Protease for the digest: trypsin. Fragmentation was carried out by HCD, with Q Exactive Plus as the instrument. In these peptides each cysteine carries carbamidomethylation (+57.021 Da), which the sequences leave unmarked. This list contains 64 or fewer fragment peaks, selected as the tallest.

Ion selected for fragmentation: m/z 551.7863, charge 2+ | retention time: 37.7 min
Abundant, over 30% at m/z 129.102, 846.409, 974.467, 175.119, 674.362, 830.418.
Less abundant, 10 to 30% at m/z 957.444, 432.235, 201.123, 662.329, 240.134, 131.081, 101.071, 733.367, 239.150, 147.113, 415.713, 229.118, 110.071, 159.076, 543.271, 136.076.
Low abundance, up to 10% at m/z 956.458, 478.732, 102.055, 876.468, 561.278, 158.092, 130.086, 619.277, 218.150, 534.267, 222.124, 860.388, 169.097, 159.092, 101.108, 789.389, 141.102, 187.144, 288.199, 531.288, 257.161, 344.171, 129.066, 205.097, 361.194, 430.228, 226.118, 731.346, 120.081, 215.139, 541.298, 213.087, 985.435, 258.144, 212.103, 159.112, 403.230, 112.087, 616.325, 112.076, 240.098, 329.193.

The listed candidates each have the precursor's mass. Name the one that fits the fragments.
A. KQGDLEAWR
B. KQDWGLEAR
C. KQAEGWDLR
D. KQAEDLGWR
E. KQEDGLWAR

KQGDLEAWR (A). Count the b and y ions that match: 9 for A, 4 for B, 6 for C, 5 for D and 5 for E.

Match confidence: high
Ion assignments: 101.071 is immonium Q | 101.108 is a1 | 102.055 is immonium E | 112.087 is immonium R-NH3 | 158.092 is y1-NH3 | 159.092 is immonium W | 175.119 is y1 | 201.123 is int DL-CO | 229.118 is int DL | 239.150 is b2-H2O | 240.134 is b2-NH3 | 257.161 is b2 | 344.171 is y2-NH3 | 361.194 is y2 | 432.235 is y3 | 478.732 is y8-H2O++ | 543.271 is precursor-NH3++ | 561.278 is y4 | 674.362 is y5 | 789.389 is y6 | 846.409 is y7 | 956.458 is y8-H2O | 957.444 is y8-NH3 | 974.467 is y8
Likely co-fragmented peptide: SANPAMQLDR (2+, m/z 551.77): 159.076 is b2 | 403.230 is y3 | 531.288 is y4 | 662.329 is y5 | 733.367 is y6 | 830.418 is y7